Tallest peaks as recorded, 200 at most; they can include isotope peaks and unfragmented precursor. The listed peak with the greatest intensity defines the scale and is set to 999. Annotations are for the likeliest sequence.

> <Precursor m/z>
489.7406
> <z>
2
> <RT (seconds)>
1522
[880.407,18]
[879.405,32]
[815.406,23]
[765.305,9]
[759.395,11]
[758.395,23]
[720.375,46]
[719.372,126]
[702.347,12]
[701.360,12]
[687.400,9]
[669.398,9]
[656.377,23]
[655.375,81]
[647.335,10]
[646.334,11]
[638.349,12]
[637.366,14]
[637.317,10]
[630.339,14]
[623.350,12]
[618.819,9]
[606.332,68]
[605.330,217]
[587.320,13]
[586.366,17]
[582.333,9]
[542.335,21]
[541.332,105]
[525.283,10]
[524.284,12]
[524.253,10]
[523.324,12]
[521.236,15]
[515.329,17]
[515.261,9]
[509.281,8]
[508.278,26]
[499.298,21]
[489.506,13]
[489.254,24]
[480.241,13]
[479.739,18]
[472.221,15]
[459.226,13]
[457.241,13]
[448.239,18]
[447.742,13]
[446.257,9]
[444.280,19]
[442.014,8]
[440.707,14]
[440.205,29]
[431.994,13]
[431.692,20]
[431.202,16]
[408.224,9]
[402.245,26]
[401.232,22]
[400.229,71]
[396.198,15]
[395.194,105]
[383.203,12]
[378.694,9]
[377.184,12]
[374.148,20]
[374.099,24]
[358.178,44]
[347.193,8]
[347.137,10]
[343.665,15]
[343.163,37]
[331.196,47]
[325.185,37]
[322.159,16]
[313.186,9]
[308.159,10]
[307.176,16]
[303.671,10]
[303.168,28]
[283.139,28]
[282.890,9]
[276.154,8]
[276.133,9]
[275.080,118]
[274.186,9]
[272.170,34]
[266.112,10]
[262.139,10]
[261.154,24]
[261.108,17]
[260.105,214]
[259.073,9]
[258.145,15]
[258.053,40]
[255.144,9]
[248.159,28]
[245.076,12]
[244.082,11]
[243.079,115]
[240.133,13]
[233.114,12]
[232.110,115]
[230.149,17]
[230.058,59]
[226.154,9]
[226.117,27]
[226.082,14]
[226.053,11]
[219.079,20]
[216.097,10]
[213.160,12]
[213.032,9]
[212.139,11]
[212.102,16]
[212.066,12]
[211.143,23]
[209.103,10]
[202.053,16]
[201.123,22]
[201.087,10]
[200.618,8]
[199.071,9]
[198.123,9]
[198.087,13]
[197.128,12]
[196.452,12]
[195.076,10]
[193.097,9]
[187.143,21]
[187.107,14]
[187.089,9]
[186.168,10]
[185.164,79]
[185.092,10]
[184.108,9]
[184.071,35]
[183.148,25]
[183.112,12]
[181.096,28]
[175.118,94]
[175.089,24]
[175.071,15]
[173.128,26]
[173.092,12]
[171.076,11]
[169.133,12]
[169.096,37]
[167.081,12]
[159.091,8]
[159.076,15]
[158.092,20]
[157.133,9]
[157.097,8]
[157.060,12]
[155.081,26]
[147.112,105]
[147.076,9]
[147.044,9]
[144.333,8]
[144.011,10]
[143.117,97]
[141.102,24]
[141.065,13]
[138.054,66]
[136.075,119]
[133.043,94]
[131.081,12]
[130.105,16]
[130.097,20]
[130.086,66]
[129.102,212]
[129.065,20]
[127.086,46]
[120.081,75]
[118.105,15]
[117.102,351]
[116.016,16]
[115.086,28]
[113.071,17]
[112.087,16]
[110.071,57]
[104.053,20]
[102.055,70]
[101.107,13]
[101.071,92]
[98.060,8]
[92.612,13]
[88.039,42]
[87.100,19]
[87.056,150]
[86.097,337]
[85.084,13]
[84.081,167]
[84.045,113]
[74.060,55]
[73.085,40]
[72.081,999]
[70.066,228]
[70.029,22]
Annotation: 147.112 is y1 | 248.159 is y2 | 395.194 is y3 | 508.278 is y4 | 605.330 is y5 | 303.168 is y5^2 | 719.372 is y6 | 879.405 is y7 | 440.205 is y7^2 | 260.105 is b2 | 374.148 is b3 | 129.102 is y1-H2O | 130.086 is y1-NH3 | 230.149 is y2-H2O | 331.196 is y3-CH4SO | 377.184 is y3-H2O | 444.280 is y4-CH4SO | 541.332 is y5-CH4SO | 587.320 is y5-H2O | 655.375 is y6-CH4SO | 701.360 is y6-H2O | 702.347 is y6-NH3 | 815.406 is y7-CH4SO | 431.202 is y7-H2O^2 | 431.692 is y7-NH3^2 | 232.110 is a2 | 183.148 is int. PI-CO | 184.108 is int. NP-CO | 211.143 is int. PI | 212.102 is int. NP | 275.080 is int. C[Carbamidomethyl]N | 325.185 is int. NPI | 358.178 is int. PIM[Oxidation] | 459.226 is int. PIM[Oxidation]T | 472.221 is int. NPIM[Oxidation] | 70.066 is P immonium | 72.081 is V immonium | 74.060 is T immonium | 84.081 is K-NH3 immonium | 86.097 is L/I immonium | 87.056 is N immonium | 101.107 is K immonium | 104.053 is M immonium | 133.043 is C(cam) immonium | 73.085 is V immonium 13C | 85.084 is K-NH3 immonium 13C | 87.100 is L/I immonium 13C | 130.105 is y1-H2O 13C | 233.114 is a2 13C | 261.108 is b2 13C | 303.671 is y5^2 13C | 396.198 is y3 13C | 440.707 is y7^2 13C | 509.281 is y4 13C | 542.335 is y5-CH4SO 13C | 606.332 is y5 13C | 656.377 is y6-CH4SO 13C | 720.375 is y6 13C | 880.407 is y7 13C
Best match: VC[Carbamidomethyl]NPIM[Oxidation]TK
Chance of being right: 99%
Theoretical neutral mass: 977.4674 Da | Error: -0.8 ppm | Bonds covered: 7 of 7 | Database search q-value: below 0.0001 | Species: Sparus aurata | Neutral mass: 977.467 Da | Residues the ladder does not order: none

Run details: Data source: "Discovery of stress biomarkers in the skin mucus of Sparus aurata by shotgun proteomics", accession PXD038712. Organism: Sparus aurata. Conditions of this sample: material: skin mucus; treatment: hypoxia. Protease: trypsin. Note that the instrument was Q Exactive.